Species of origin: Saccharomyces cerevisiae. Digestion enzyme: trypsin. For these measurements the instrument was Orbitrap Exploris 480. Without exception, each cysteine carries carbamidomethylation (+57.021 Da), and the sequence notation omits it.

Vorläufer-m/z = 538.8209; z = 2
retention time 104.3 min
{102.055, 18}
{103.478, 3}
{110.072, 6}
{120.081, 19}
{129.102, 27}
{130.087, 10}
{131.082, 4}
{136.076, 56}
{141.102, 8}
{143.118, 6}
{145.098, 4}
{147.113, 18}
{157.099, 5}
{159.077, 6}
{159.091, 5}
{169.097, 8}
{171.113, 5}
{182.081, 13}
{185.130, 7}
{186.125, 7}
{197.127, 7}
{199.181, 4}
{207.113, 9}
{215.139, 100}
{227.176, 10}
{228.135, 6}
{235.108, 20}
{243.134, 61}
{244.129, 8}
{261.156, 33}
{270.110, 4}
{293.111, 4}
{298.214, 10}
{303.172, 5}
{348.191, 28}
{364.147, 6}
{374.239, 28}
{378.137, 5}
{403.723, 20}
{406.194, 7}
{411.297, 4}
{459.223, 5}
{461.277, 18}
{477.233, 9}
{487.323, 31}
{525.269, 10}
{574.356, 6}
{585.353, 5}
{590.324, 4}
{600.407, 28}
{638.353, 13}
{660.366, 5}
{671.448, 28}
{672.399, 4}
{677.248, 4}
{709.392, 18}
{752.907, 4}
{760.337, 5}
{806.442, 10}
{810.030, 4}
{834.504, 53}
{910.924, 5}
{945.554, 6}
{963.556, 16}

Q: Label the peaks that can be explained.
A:
102.055  imm E
129.102  y1-H2O
130.087  y1-NH3
136.076  imm Y
147.113  y1
185.130  int(AI)
199.181  int(IL-CO)
207.113  int(YA-CO)
215.139  a2
227.176  int(IL)
228.135  int(LN)
235.108  int(YA)
243.134  b2
244.129  y2-NH3
261.156  y2
293.111  int(EY)
298.214  int(AIL)
348.191  int(YAI)
364.147  int(EYA)
374.239  y3
406.194  b3
411.297  int(AILL)
459.223  b4-H2O
461.277  int(YAIL)
477.233  b4
487.323  y4
590.324  b5
600.407  y5
671.448  y6
834.504  y7
945.554  y8-H2O
963.556  y8

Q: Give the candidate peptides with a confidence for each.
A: LEYAILLNK
Assignment confidence: 0.99
Alternative assignments: none close

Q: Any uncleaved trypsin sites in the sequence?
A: None present.

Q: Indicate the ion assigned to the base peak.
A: That's a2 at m/z 215.139, in other words the first 2 residues (LE), charge 1+, minus CO.

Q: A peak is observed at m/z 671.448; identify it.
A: What appears at m/z 671.448 is y6, namely the last 6 residues (AILLNK), charge 1+.